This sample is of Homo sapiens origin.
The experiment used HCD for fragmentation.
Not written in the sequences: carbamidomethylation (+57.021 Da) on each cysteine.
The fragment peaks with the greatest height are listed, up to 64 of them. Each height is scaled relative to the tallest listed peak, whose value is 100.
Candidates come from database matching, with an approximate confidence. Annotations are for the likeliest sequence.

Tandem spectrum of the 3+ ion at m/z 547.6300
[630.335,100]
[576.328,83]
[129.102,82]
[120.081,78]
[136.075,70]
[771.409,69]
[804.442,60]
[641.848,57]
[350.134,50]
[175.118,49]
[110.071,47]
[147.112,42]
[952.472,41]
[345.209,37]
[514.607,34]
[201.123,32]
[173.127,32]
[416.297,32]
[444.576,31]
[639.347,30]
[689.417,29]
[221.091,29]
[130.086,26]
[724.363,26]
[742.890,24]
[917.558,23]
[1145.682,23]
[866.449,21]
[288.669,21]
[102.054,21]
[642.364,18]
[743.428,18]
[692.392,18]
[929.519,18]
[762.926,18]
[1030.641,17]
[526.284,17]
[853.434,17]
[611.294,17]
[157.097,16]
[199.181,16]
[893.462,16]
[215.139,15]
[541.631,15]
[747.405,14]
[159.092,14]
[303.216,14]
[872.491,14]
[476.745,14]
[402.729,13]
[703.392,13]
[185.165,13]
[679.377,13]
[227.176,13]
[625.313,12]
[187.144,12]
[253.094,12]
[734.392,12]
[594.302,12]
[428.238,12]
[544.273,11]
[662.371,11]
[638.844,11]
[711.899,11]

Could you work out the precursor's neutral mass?
1639.868 Da, obtained as 3 × (m/z − 1.00728).

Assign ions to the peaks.
y1 = 175.118 | y2 = 303.216 | y3 = 416.297 | y4 = 576.328 | y4(2+) = 288.669 | y5 = 689.417 | y5(2+) = 345.209 | y6 = 804.442 | y6(2+) = 402.729 | y10(2+) = 641.848 | y12(2+) = 742.890 | y13(2+) = 771.409 | y13(3+) = 514.607 | b2 = 157.097 | b7 = 724.363 | b9 = 952.472 | b9(2+) = 476.745 | y12-17(2+) = 734.392 | a2 = 129.102 | precursor-18(3+) = 541.631 | LL-28 internal = 199.181 | LL internal = 227.176 | HD internal = 253.094 | imm(H) = 110.071

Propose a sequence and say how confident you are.
1) VGTTHDLLDICLKR: confident, 99%